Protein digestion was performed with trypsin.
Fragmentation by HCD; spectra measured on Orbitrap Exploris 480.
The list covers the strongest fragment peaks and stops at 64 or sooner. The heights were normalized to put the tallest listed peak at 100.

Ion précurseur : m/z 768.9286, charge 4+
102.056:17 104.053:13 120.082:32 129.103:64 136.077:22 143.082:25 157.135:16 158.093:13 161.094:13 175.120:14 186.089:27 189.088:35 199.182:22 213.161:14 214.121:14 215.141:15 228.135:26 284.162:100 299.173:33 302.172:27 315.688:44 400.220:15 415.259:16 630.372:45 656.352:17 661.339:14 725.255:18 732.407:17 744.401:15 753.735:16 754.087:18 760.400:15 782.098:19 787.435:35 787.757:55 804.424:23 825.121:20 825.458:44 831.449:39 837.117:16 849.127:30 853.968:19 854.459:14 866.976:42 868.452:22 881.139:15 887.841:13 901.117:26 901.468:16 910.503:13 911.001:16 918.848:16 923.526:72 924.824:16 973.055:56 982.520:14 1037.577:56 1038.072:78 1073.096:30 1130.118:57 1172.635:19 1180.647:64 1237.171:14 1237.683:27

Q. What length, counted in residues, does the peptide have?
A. Number of residues: 28.

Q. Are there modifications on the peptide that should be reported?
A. None.

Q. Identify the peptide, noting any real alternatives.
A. STLLNALTNAEVLAENKLFATLDPTTRR
Certainty: almost certain, 99%

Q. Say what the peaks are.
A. 284.162 = b_3-H2O, 1038.072 = y_18++ isotope, 923.526 = y_16++, 1180.647 = y_21++, 1130.118 = y_20++, 973.055 = y_17++, 1037.577 = y_18++, 630.372 = y_5, 315.688 = y_5++, 825.458 = y_22+++ isotope, 866.976 = y_15++, 831.449 = y_14++, 189.088 = b_2, 787.435 = y_21+++, 299.173 = int LNA, 120.082 = Imm-F, 1073.096 = y_19++, 186.089 = int NA, 1237.683 = y_22++ isotope, 302.172 = b_3, 228.135 = int LN, 825.121 = y_22+++, 102.056 = Imm-E, 753.735 = y_20+++, 415.259 = b_4, 400.220 = int NALT, 215.141 = int TL, 175.120 = y_1, 982.520 = b_10-NH3, 1237.171 = y_22++, 213.161 = int VL, 161.094 = a_2, 910.503 = b_9-H2O, 158.093 = y_1-NH3

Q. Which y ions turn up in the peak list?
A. y1, y5, y14, y15, y16, y17, y18, y19, y20, y21 and y22.